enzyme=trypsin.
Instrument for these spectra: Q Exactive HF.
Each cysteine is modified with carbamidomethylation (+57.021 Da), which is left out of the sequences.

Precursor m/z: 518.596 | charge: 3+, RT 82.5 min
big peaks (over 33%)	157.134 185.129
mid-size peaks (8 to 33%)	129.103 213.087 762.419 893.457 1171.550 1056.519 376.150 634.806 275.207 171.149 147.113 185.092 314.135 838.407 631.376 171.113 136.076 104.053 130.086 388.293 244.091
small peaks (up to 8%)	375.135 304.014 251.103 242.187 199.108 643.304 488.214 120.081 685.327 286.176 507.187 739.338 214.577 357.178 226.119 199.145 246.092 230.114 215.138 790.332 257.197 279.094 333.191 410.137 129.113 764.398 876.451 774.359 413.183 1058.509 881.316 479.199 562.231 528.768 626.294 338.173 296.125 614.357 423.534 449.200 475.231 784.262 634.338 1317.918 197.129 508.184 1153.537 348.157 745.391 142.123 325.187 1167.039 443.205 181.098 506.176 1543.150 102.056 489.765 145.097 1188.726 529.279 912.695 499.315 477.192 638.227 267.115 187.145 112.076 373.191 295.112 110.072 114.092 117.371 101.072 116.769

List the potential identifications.
AITPDYMMNELKK (0.99)

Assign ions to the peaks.
147.113 [y1 +K]; 275.207 [y2 +K]; 388.293 [y3 +L]; 631.376 [y5 +NE]; 762.419 [y6 +M]; 893.457 [y7 +M]; 1056.519 [y8 +Y]; 528.768 [y8++]; 1171.550 [y9 +D]; 634.806 [y10++ +P]; 685.327 [y11++ +T]; 185.129 [b2 +AI]; 286.176 [b3 +T]; 129.103 [y1-H2O]; 130.086 [y1-NH3]; 257.197 [y2-H2O]; 745.391 [y6-NH3]; 1153.537 [y9-H2O]; 626.294 [y10-NH3++]; 643.304 [b6-H2O]; 157.134 [a2]; 171.113 [TP-CO internal]; 181.098 [TP-H2O internal]; 185.092 [PD-CO internal]; 187.145 [IT-CO internal]; 197.129 [IT-H2O internal]; 199.108 [TP internal]; 213.087 [PD internal]; 215.138 [IT internal]; 242.187 [LK internal]; 244.091 [NE internal]; 246.092 [MN internal]; 267.115 [YM-CO internal]; 295.112 [YM internal]; 296.125 [TPD-H2O internal]; 314.135 [TPD internal]; 357.178 [NEL internal]; 375.135 [MNE internal]; 376.150 [PDY internal]; 410.137 [DYM internal]; 488.214 [MNEL internal]; 506.176 [MMNE internal]; 507.187 [PDYM internal]; 638.227 [PDYMM internal]; 102.056 [imm E]; 104.053 [imm M]; 136.076 [imm Y]

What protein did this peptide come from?
Cell division protein (ftsX, A0AAI8MP00), residues 69 to 81 (shared; other genes: 1).

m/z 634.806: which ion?
m/z 634.806 represents y10++, namely the last 10 residues (PDYMMNELKK), charge 2+.

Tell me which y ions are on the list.
y1, y2, y3, y5, y6, y7, y8, y9, y10 and y11.

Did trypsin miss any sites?
1, namely after K12.